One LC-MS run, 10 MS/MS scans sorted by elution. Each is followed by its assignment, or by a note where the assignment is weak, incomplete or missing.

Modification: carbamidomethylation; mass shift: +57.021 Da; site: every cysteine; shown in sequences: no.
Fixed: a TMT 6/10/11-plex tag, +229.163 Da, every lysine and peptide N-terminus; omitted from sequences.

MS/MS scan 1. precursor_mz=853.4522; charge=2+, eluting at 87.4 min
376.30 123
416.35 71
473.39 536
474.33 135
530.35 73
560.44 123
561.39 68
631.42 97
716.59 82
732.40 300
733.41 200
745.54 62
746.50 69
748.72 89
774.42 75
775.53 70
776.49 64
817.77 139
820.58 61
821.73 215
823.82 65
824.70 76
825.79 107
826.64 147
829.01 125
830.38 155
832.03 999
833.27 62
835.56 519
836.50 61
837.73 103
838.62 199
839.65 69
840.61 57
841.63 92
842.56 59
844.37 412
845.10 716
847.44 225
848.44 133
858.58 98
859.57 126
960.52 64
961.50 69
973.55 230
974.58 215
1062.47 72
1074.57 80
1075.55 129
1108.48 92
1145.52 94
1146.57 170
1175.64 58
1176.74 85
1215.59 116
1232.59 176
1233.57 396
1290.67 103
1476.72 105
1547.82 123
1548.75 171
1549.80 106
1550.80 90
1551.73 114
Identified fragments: y1+ (376.30); b1+ (416.35); y2+ (473.39); y2+ M+1 (474.33); b2+ (530.35); y3+ (560.44); y4+ (631.42); b4+ (732.40); y5+ (745.54); b5-NH3+ (830.38); y6-NH3+ (841.63); y6-NH3+ M+1 (842.56); parent-H2O++ (844.37); b5+ (847.44); b5+ M+1 (848.44); y6+ (858.58); b6+ (960.52); y7+ (973.55); b7+ (1074.57); b8+ (1145.52); y9+ (1175.64); b9-NH3+ (1215.59); b9+ (1232.59)
Best candidate: WNSDDLNASPK with an M+1 precursor 99%
Formula: C69[13C]8H119N17[15N]2O24; Species: Homo sapiens

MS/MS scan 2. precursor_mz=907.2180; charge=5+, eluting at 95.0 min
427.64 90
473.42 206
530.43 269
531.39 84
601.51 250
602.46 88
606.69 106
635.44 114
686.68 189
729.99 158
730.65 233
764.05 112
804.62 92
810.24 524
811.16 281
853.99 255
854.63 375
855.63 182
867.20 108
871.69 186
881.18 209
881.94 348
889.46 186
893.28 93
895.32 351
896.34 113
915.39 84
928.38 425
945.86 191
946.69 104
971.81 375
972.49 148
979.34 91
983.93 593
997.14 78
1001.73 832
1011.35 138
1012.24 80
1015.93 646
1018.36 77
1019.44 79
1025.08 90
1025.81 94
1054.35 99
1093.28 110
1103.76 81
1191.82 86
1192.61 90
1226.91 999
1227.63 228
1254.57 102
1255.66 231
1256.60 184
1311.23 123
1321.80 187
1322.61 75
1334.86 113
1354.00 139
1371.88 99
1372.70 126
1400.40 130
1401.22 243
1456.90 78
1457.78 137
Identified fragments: y2+ (473.42); y3+ (530.43); y3+ M+1 (531.39); y4+ (601.51); y4+ M+1 (602.46); y8++ (606.69); b4+ (635.44); y9++ (686.68); y10++ (729.99); y11++ (810.24); y7+ (854.63); y7+ M+1 (855.63); y13++ (895.32); y14++ (945.86); b7+ (979.34); y15++ (1011.35); y26+++ (1093.28); b19++ (1191.82); b9+ (1254.57); b20++ (1255.66); y20++ (1334.86); y9+ (1371.88); b23++ (1400.40); b24++ (1456.90)
Best candidate: SGCTPCSCDPQGAVRDDCEQMTGLCSCKPGVAGPK with an M+2 precursor 70%; SGCTPCSCDPQ(+0.98)GAVRDDCEQMTGLCSCKPGVAGPK with an M+1 precursor 15%; SGCTPCSCDPQGAVRDDCEQ(+0.98)MTGLCSCKPGVAGPK with an M+1 precursor 10%
Species: Homo sapiens

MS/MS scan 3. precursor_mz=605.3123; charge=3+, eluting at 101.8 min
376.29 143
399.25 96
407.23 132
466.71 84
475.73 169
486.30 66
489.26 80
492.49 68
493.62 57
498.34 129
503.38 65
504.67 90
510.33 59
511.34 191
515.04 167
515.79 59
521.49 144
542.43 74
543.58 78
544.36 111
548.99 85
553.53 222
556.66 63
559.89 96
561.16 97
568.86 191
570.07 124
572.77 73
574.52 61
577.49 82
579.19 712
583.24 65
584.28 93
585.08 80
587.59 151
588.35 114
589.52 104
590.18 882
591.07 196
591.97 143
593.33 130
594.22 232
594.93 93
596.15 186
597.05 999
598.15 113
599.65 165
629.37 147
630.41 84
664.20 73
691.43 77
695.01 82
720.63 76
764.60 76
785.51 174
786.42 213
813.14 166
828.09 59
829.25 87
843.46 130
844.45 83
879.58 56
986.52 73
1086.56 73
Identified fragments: y3+ (399.25); y8++ (486.30); y4+ (498.34); y9++ (515.04); b3+ (542.43); y10++ (572.77); b9++ (593.33); parent-H2O+++ (599.65); y5+ (629.37); y7+ (785.51); b5+ (786.42); b6+ (843.46); b6+ M+1 (844.45); b8+ (1086.56)
Best candidate: LAQEN(+0.98)GWGVMVSHR 75%; another sequence or form 25%

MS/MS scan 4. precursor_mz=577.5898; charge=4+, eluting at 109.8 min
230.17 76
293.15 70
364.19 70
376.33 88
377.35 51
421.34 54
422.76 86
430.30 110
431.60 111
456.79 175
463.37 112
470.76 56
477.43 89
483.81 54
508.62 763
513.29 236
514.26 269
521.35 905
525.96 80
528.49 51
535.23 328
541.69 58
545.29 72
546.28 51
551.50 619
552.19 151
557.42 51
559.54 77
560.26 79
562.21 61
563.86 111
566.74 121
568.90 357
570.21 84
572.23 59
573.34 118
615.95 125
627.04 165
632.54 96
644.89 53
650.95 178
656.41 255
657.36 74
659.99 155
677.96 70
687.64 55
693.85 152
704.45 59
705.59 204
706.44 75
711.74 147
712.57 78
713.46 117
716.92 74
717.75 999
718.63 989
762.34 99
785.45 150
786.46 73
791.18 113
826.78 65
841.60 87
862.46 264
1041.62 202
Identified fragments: y4++ (364.19); y1+ (376.33); b2+ (430.30); y2+ (463.37); y6++ (477.43); y9+++ (508.62); y10+++ (551.50); parent-H2O++++ (573.34); y12+++ (627.04); b4+ (656.41); b4+ M+1 (657.36); y13+++ (659.99); b8++ (677.96); y8++ (705.59); y9++ (762.34); b5+ (785.45); b5+ M+1 (786.46); b10++ (791.18); y10++ (826.78)
Best candidate: TVPEELVKPEELSK + a sodium ion in place of a proton (+21.982 Da) (site open) 90%
Species: Homo sapiens

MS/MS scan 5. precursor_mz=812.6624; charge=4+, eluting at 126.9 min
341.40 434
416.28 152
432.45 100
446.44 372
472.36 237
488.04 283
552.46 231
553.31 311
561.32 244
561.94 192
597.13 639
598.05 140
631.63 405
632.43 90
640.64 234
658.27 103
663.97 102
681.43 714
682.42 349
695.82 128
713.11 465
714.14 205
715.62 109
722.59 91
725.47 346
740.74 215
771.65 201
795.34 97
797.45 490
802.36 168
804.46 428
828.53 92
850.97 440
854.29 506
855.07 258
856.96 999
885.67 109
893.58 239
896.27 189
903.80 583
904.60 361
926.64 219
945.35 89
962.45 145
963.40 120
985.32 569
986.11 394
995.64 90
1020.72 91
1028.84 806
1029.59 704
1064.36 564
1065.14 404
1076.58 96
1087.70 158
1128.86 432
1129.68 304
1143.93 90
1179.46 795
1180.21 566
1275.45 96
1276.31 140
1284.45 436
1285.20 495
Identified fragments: nothing assigned
Best candidate: unassigned

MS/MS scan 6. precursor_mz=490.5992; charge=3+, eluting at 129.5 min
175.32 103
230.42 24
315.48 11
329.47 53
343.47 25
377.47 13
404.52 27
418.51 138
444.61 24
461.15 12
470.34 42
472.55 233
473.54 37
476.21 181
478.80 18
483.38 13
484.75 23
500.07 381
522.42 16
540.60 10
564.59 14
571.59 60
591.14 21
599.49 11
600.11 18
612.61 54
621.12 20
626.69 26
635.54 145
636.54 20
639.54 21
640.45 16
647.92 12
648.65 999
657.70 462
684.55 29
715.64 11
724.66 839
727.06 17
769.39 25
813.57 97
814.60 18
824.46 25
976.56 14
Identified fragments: nothing assigned
Best candidate: none found

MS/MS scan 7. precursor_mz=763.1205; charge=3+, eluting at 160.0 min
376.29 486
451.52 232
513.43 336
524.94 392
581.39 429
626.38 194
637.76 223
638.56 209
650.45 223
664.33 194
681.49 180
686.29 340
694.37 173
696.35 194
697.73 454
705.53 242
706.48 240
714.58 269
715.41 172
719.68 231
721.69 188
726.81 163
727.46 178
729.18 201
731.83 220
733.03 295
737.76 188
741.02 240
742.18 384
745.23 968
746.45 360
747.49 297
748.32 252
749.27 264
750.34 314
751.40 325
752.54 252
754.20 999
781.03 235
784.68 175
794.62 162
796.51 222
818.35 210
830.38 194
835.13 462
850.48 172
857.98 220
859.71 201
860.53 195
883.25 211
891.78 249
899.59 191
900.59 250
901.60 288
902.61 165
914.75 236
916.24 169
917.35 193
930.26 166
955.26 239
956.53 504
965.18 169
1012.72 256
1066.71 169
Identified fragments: y1+ (376.29); b8++ (451.52); y2+ (513.43); b9++ (524.94); b10++ (581.39); y3+ (626.38); y10++ (729.18); y5+ (899.59); b8+ (901.60); b8+ M+1 (902.61); b16++ (956.53); y6+ (1012.72)
Best candidate: NSSLAGAAFLLLCLLHK with an M+1 precursor 55%; LM(+15.99)SERIKSNQIHK 10%; another sequence or form 35%

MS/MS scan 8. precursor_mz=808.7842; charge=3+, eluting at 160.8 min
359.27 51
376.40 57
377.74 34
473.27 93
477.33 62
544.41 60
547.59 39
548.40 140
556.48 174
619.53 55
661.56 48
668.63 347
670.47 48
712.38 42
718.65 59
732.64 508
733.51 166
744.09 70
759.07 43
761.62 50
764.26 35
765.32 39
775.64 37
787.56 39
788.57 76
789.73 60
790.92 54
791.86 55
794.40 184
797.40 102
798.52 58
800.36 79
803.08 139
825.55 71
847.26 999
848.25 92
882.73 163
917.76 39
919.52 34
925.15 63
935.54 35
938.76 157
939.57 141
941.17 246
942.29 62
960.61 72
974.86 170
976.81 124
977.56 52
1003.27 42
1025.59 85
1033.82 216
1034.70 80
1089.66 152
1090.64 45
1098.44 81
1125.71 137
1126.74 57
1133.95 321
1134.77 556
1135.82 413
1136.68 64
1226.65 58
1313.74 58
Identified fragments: y1+ (376.40); b2+ (473.27); y2+ (477.33); b3+ (544.41); y3+ (548.40); b10++ (668.63); y10++ (670.47); b5+ (712.38); y5+ (732.64); y5+ M+1 (733.51); y11++ (744.09); a6+ (797.40); parent-H2O+++ (803.08); b6+ (825.55); b13++ (847.26); b14++ (882.73); b7+ or b15++ (938.76); y15++ (941.17); y7+ (960.61); b16++ (974.86); y16++ (976.81); y17++ (1033.82); y8+ (1089.66); y8+ M+1 (1090.64); y9+ (1226.65)
Best candidate: ENAPAIIFIDEIDAIATK with a sodium ion in place of a proton (+21.982 Da) (unlocalised) 90%
Species: Homo sapiens

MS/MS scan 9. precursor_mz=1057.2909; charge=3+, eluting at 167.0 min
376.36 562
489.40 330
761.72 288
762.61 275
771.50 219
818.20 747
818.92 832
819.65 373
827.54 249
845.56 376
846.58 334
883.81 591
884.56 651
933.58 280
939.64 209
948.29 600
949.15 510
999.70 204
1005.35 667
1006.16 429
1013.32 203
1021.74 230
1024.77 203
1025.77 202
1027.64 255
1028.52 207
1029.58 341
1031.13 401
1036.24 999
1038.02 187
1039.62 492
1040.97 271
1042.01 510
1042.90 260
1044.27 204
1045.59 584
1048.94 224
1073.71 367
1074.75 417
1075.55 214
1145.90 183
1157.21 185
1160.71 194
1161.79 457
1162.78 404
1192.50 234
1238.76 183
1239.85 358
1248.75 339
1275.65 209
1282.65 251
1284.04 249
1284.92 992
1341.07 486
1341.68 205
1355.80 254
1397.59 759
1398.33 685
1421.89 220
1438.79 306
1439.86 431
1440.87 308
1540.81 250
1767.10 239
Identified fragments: y1+ (376.36); y2+ (489.40); b13++ or y5-H2O+ (827.54); y5+ (845.56); b15-H2O++ (939.64); b16++ (1005.35); a7+ (1027.64); b17-H2O++ (1039.62); b17++ or y17-H2O++ (1048.94); y7+ (1073.71); y8+ (1160.71); b9+ (1239.85); b22++ (1341.07); b23++ (1397.59); b11-H2O+ (1421.89); b11+ (1439.86); b11+ M+1 (1440.87); b12+ (1540.81); b14+ (1767.10)
Best candidate: IQ(+0.98)QLVQDIASLTLLEISDLNELLK with an M+1 precursor 25%; IQQLVQ(+0.98)DIASLTLLEISDLNELLK with an M+1 precursor 25%; IQQ(+0.98)LVQDIASLTLLEISDLNELLK with an M+1 precursor 25%; IQQLVQDIASLTLLEISDLNELLK with an M+2 precursor 15%
Species: Homo sapiens

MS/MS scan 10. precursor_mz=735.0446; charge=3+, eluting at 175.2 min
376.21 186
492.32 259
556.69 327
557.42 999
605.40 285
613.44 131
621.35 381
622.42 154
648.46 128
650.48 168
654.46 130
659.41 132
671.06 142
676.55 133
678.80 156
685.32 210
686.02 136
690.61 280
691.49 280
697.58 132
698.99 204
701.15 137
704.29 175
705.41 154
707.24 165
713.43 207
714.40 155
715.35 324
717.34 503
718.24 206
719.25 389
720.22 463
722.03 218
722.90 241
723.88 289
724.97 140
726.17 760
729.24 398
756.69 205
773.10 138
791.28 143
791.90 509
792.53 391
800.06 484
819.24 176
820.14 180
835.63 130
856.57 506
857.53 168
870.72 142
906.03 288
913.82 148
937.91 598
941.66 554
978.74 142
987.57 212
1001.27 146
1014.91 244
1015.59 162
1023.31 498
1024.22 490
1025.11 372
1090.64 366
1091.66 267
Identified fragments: y3-NH3+ (376.21); y4+ (492.32); y9++ (557.42); b3+ (605.40); y5+ (621.35); y5+ M+1 (622.42); y11++ (650.48); b4+ (704.29); y12++ (707.24); parent-H2O+++ (729.24); b12++ (791.90); y14++ (800.06); b13++ (856.57); b14++ (906.03); y16++ (937.91); b15++ (941.66); b8+ (1090.64); b8+ M+1 (1091.66)
Best candidate: VFEVSLADLQNDEVAFR with a sodium ion in place of a proton (+21.982 Da) (unlocalised) 90%
Species: Homo sapiens

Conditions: In terms of species, the sample is from Homo sapiens. Proteolysis: trypsin. Recorded with CID fragmentation (instrument: Orbitrap Fusion Lumos). Fragment m/z values are accurate only to about 0.5.